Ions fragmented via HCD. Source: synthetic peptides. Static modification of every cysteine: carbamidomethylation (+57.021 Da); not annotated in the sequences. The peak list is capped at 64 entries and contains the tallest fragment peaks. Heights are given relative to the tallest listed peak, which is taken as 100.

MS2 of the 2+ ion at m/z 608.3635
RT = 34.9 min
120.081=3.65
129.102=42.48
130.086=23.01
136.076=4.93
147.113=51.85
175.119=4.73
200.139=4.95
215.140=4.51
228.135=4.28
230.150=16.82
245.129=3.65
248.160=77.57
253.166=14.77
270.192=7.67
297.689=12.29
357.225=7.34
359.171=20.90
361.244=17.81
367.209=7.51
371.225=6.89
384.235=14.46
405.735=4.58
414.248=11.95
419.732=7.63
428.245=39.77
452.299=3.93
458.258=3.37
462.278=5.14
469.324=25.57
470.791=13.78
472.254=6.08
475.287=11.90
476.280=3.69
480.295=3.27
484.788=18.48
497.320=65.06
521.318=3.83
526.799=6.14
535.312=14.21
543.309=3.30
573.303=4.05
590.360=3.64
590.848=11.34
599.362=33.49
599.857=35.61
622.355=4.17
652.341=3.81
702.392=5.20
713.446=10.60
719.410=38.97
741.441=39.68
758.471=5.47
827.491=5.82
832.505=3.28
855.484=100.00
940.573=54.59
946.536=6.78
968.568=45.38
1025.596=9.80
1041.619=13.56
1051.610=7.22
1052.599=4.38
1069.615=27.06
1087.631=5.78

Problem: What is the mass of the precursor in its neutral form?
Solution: Using (m/z − 1.00728) × 2, the mass is 1214.712 Da.

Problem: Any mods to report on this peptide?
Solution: No, there is none to report.

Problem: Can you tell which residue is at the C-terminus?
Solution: The residue is lysine (K).

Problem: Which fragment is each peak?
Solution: 147.113 y(1) +K, 248.160 y(2) +T, 361.244 y(3) +L, 475.287 y(4) +N, 622.355 y(5) +F, 719.410 y(6) +P, 946.536 y(8) +NI, 270.192 b(2) +LR, 384.235 b(3) +N, 497.320 b(4) +I, 297.689 b(5)^2+ +P, 741.441 b(6) +F, 371.225 b(6)^2+, 855.484 b(7) +N, 428.245 b(7)^2+, 968.568 b(8) +L, 484.788 b(8)^2+, 1069.615 b(9) +T, 535.312 b(9)^2+, 129.102 y(1)-H2O, 130.086 y(1)-NH3, 230.150 y(2)-H2O, 458.258 y(4)-NH3, 543.309 y(9)-NH3^2+, 253.166 b(2)-NH3, 367.209 b(3)-NH3, 480.295 b(4)-NH3, 419.732 b(7)-NH3^2+, 1051.610 b(9)-H2O, 526.799 b(9)-NH3^2+, 469.324 a(4), 713.446 a(6), 827.491 a(7), 940.573 a(8), 1041.619 a(9), 599.362 parent-H2O^2+, 599.857 parent-NH3^2+, 200.139 int(NI-CO), 215.140 int(LT), 228.135 int(NI), 245.129 int(PF), 359.171 int(PFN), 472.254 int(NIPF), 573.303 int(PFNLT), 120.081 immonium F

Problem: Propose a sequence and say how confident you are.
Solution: LRNIPFNLTK
Confidence: very high

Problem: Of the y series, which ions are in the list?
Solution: y1, y2, y3, y4, y5, y6 and y8.

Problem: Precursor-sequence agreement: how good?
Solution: The calculated m/z equals 608.3640; accordingly, the error equals -0.9 ppm.

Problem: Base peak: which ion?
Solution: Assignment for m/z 855.484: b(7), i.e. the first 7 residues (LRNIPFN), charge 1+.

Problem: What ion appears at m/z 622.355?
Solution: The peak at m/z 622.355 belongs to y(5), i.e. the last 5 residues (FNLTK), charge 1+.